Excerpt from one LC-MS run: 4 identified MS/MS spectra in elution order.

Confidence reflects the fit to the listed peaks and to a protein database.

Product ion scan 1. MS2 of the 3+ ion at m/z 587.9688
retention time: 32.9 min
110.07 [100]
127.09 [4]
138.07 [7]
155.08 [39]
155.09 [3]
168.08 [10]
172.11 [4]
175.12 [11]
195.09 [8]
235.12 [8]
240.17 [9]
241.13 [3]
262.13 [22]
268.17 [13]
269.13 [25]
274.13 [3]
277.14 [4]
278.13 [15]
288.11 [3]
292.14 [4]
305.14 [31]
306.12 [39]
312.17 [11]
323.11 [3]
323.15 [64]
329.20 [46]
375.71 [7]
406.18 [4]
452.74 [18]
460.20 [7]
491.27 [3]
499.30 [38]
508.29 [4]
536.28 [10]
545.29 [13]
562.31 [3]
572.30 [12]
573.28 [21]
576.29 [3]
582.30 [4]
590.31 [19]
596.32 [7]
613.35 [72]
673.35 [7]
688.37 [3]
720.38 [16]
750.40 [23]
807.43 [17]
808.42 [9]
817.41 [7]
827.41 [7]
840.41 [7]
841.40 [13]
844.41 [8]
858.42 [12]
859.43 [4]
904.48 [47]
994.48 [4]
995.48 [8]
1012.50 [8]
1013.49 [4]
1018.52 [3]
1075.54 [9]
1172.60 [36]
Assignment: QGHPGIPGNPGHNGLPGR - secure, 99%
Precursor neutral mass: 1760.885 Da
Matched peaks: immonium H 110.07, internal PG-CO 127.09, internal PG 155.08, b2-H2O 168.08, y1 175.12, internal GH 195.09, internal HP 235.12, internal PGI 268.17, internal PGN 269.13, internal GHP 292.14, b3-H2O 305.14, b3-NH3 306.12, y3-NH3 312.17, b3 323.15, y3 329.20, y7++ 375.71, y9++ 452.74, b5-NH3 460.20, y5 499.30, internal PGIPGN 536.28, y17+++ 545.29, a6 562.31, b6-H2O 572.30, b6-NH3 573.28, internal PGHNGL 576.29, p-NH3+++ 582.30, b6 590.31, y6-NH3 596.32, y6 613.35, y15++ 720.38, y7 750.40, y8 807.43, b9-H2O 840.41, b9-NH3 841.40, b9 858.42, y9 904.48, b11-H2O 994.48, b11-NH3 995.48, b11 1012.50, y10 1018.52, y11 1075.54, y12 1172.60

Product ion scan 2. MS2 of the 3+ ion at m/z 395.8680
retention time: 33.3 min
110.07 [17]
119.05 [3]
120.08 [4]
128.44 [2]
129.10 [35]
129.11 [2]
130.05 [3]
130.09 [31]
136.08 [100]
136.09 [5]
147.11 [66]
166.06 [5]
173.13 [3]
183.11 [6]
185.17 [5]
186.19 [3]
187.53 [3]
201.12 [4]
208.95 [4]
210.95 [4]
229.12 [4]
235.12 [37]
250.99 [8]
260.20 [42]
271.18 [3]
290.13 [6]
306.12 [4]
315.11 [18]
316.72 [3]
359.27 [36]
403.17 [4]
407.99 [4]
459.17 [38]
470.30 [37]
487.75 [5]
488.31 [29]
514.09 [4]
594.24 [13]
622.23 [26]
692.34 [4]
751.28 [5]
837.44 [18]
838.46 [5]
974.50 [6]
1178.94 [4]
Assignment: NPHEGYEVLK - secure, 99%
Precursor neutral mass: 1184.582 Da
Matched peaks: immonium H 110.07, y1-H2O 129.10, y1-NH3 130.09, immonium Y 136.08, y1 147.11, internal EV-CO 201.12, internal EV 229.12, internal PH 235.12, y2 260.20, y3 359.27, y4-H2O 470.30, y8++ 487.75, y4 488.31, y7 837.44, y8 974.50

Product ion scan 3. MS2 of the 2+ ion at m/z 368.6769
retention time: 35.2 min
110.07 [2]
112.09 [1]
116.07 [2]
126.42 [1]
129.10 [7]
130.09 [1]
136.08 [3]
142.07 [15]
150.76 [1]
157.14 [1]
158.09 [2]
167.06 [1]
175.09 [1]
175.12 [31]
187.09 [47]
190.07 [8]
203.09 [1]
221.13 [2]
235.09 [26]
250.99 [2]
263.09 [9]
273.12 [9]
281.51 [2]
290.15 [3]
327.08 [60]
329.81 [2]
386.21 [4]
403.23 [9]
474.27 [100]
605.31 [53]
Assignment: MMALDR - secure, 99%
Precursor neutral mass: 735.339 Da
Matched peaks: immonium R-NH3 112.09, y1-NH3 158.09, internal MA-CO 175.09, y1 175.12, internal MA 203.09, a2 235.09, b2 263.09, y2-NH3 273.12, y2 290.15, y3-NH3 386.21, y3 403.23, y4 474.27, y5 605.31

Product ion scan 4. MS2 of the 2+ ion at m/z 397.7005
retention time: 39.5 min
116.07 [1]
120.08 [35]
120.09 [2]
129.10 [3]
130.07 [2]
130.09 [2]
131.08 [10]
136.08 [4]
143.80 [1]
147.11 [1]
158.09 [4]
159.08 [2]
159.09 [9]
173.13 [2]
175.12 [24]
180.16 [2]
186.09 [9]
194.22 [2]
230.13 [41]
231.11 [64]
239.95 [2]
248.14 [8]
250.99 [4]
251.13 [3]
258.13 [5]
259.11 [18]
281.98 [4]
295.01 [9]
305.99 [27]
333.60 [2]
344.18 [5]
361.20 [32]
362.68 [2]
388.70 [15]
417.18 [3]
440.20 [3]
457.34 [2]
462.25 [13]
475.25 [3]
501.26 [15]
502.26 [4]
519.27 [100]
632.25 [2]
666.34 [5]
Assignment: QFGTWR - secure, 99%
Precursor neutral mass: 793.386 Da
Matched peaks: immonium F 120.08, internal GT-CO 131.08, y1-NH3 158.09, internal GT 159.08, immonium W 159.09, y1 175.12, a2 248.14, y4-H2O++ 251.13, b2-H2O 258.13, b2-NH3 259.11, y2-NH3 344.18, y2 361.20, p-H2O++ 388.70, b4-NH3 417.18, y3 462.25, y4-H2O 501.26, y4 519.27, y5 666.34

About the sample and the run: The specimen is from Homo sapiens. The proteins had been digested by trypsin. Fragmentation was done with HCD.